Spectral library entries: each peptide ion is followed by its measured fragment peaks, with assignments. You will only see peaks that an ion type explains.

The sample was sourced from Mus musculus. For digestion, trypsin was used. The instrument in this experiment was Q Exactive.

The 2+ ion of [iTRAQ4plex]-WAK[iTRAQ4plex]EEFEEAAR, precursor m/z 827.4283
mz 1408.711 abund 82 = b(9)
mz 1337.659 abund 196 = b(8)
mz 1323.666 abund 707 = y(10)
mz 1252.630 abund 328 = y(9)
mz 1208.620 abund 144 = b(7)
mz 1079.573 abund 70 = b(6)
mz 1051.577 abund 89 = a(6)
mz 980.430 abund 471 = y(8)
mz 962.423 abund 107 = y(8)-H2O
mz 932.509 abund 278 = b(5)
mz 904.515 abund 110 = a(5)
mz 851.389 abund 409 = y(7)
mz 833.378 abund 79 = y(7)-H2O
mz 803.465 abund 261 = b(4)
mz 775.466 abund 81 = a(4)
mz 722.347 abund 507 = y(6)
mz 704.853 abund 225 = b(9)(2+)
mz 695.851 abund 98 = b(9)-H2O(2+)
mz 674.423 abund 290 = b(3)
mz 669.335 abund 306 = b(8)(2+)
mz 662.338 abund 172 = y(10)(2+)
mz 646.427 abund 143 = a(3)
mz 626.819 abund 72 = y(9)(2+)
mz 604.813 abund 315 = b(7)(2+)
mz 602.326 abund 101 = internal AK[iTRAQ4plex]EE
mz 575.282 abund 88 = y(5)
mz 540.292 abund 148 = b(6)(2+)
mz 531.289 abund 64 = b(6)-H2O(2+)
mz 473.283 abund 205 = internal AK[iTRAQ4plex]E
mz 466.757 abund 154 = b(5)(2+)
mz 446.235 abund 480 = y(4)
mz 406.162 abund 87 = internal EEF
mz 344.239 abund 76 = internal AK[iTRAQ4plex]
mz 331.188 abund 380 = b(1)
mz 330.130 abund 61 = internal EEA
mz 317.193 abund 545 = y(3)
mz 303.193 abund 118 = a(1)
mz 300.167 abund 95 = y(3)-NH3
mz 277.118 abund 66 = internal EF
mz 246.156 abund 135 = y(2)
mz 229.130 abund 173 = y(2)-NH3
mz 175.119 abund 1000 = y(1)
mz 158.092 abund 179 = y(1)-NH3
mz 145.109 abund 878 = intact tag
mz 120.081 abund 101 = F immonium
mz 112.087 abund 104 = R-NH3 immonium
Reliability: 0.99

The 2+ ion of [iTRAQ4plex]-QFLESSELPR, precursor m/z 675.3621
mz 1077.558 abund 1000 = y(9)
mz 965.473 abund 144 = b(7)
mz 947.463 abund 87 = b(7)-H2O
mz 930.490 abund 510 = y(8)
mz 817.404 abund 443 = y(7)
mz 749.401 abund 72 = b(5)
mz 688.363 abund 508 = y(6)
mz 666.849 abund 263 = p-NH3(2+)
mz 662.362 abund 252 = b(4)
mz 645.334 abund 164 = b(4)-NH3
mz 601.334 abund 104 = y(5)
mz 533.321 abund 150 = b(3)
mz 505.325 abund 104 = a(3)
mz 420.236 abund 254 = b(2)
mz 385.255 abund 355 = y(3)
mz 368.227 abund 93 = y(3)-NH3
mz 273.167 abund 537 = b(1)
mz 272.172 abund 584 = y(2)
mz 255.145 abund 613 = y(2)-NH3
mz 245.173 abund 204 = a(1)
mz 175.119 abund 863 = y(1)
mz 158.092 abund 180 = y(1)-NH3
mz 145.108 abund 865 = intact tag
mz 120.081 abund 660 = F immonium
mz 102.055 abund 97 = E immonium
mz 101.071 abund 116 = Q immonium
Reliability: 0.99

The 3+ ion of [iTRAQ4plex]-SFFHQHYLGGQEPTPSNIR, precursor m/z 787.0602
mz 1431.726 abund 65 = y(13)
mz 1268.657 abund 218 = y(12)
mz 1155.574 abund 315 = y(11)
mz 1138.556 abund 67 = y(11)-NH3
mz 1098.550 abund 89 = y(10)
mz 1024.511 abund 50 = y(9)-NH3
mz 928.453 abund 106 = b(6)
mz 913.475 abund 94 = y(8)
mz 900.462 abund 50 = a(6)
mz 791.396 abund 478 = b(5)
mz 784.431 abund 862 = y(7)
mz 767.408 abund 91 = y(7)-NH3
mz 766.418 abund 100 = y(7)-H2O
mz 763.403 abund 83 = a(5)
mz 687.379 abund 72 = y(6)
mz 663.337 abund 415 = b(4)
mz 635.343 abund 366 = a(4)
mz 602.806 abund 46 = b(8)(2+)
mz 586.331 abund 396 = y(5)
mz 569.304 abund 216 = y(5)-NH3
mz 546.262 abund 99 = b(7)(2+)
mz 526.277 abund 592 = b(3)
mz 498.283 abund 323 = a(3)
mz 489.277 abund 46 = y(4)
mz 464.731 abund 391 = b(6)(2+)
mz 456.218 abund 54 = b(6)-NH3(2+)
mz 455.725 abund 62 = b(6)-H2O(2+)
mz 429.188 abund 47 = internal QHY
mz 413.192 abund 46 = internal FHQ
mz 412.218 abund 138 = internal PSNI
mz 402.244 abund 54 = y(3)
mz 396.202 abund 312 = b(5)(2+)
mz 385.220 abund 67 = y(3)-NH3
mz 379.210 abund 227 = b(2)
mz 299.134 abund 205 = internal PSN
mz 288.203 abund 63 = y(2)
mz 281.124 abund 54 = internal PSN-H2O
mz 232.141 abund 141 = b(1)
mz 204.146 abund 52 = a(1)
mz 175.119 abund 351 = y(1)
mz 158.092 abund 64 = y(1)-NH3
mz 145.109 abund 251 = intact tag
mz 136.076 abund 221 = Y immonium
mz 110.071 abund 1000 = H immonium
mz 101.071 abund 76 = Q immonium
Reliability: 0.99

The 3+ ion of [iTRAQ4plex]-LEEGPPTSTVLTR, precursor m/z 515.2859
mz 874.500 abund 214 = y(8)
mz 856.489 abund 283 = y(8)-H2O
mz 850.438 abund 18 = b(7)-H2O
mz 777.446 abund 130 = y(7)
mz 759.434 abund 25 = y(7)-H2O
mz 676.399 abund 223 = y(6)
mz 670.352 abund 61 = b(5)
mz 658.388 abund 18 = y(6)-H2O
mz 589.367 abund 166 = y(5)
mz 573.300 abund 1000 = b(4)
mz 555.289 abund 85 = b(4)-H2O
mz 488.319 abund 164 = y(4)
mz 488.283 abund 20 = a(3)
mz 477.273 abund 25 = y(9)-H2O(2+)
mz 389.250 abund 172 = y(3)
mz 387.237 abund 92 = b(2)
mz 372.224 abund 45 = y(3)-NH3
mz 359.242 abund 24 = a(2)
mz 286.180 abund 121 = y(5)-H2O(2+)
mz 276.167 abund 54 = y(2)
mz 259.140 abund 55 = y(2)-NH3
mz 258.193 abund 91 = b(1)
mz 230.198 abund 35 = a(1)
mz 213.160 abund 18 = internal VL
mz 201.123 abund 35 = internal TV
mz 199.108 abund 26 = internal PT
mz 189.087 abund 17 = internal TS
mz 185.165 abund 17 = internal VL-CO
mz 183.113 abund 19 = internal TV-H2O
mz 175.119 abund 257 = y(1)
mz 173.128 abund 84 = internal TV-CO
mz 171.113 abund 20 = internal PT-CO
mz 158.092 abund 39 = y(1)-NH3
mz 145.109 abund 80 = intact tag
mz 102.055 abund 23 = E immonium
Reliability: 0.99